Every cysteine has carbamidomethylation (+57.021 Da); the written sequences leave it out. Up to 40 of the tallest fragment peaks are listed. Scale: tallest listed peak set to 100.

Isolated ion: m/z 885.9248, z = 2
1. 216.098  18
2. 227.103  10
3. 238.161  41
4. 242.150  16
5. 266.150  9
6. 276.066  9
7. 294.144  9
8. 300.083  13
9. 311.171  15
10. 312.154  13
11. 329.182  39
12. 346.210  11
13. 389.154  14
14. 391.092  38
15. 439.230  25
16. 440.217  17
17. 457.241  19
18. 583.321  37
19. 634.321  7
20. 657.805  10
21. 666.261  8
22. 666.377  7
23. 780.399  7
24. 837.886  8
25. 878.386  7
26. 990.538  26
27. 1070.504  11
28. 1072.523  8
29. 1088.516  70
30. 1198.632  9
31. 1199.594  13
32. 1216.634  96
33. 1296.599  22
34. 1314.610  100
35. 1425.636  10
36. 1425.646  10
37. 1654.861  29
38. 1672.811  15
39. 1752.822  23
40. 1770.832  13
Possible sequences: {"QSLQPEPINT(ph)PTHTK": 0.98}
Mods: phosphorylation on T10 | Formula: C73H120N21O28P | Calculated monoisotopic mass: 1769.8349 Da | Mass error: +0.1 ppm | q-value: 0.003 | Neutral mass: 1769.835 Da | Cleavage: one end was not made by the enzyme
Assigned peaks:
m/z 216.098: b2
m/z 227.103: int PE
m/z 242.150: int LQ
m/z 311.171: b3-H2O
m/z 312.154: b3-NH3
m/z 329.182: b3
m/z 439.230: b4-H2O
m/z 440.217: b4-NH3
m/z 457.241: b4
m/z 583.321: y5
m/z 657.805: y11(2+)
m/z 878.386: y7
m/z 990.538: y9-H3PO4
m/z 1070.504: y9-H2O
m/z 1088.516: y9
m/z 1216.634: y11-H3PO4
m/z 1296.599: y11-H2O
m/z 1314.610: y11
m/z 1425.636: y12-NH3

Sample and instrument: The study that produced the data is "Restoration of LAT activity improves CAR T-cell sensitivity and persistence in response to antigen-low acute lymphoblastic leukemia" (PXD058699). Taxon: Homo sapiens. Proteins were digested with trypsin. The mass spectrometer was Q Exactive HF-X. Fragments with a clear isotope pattern were recalculated as singly charged ions.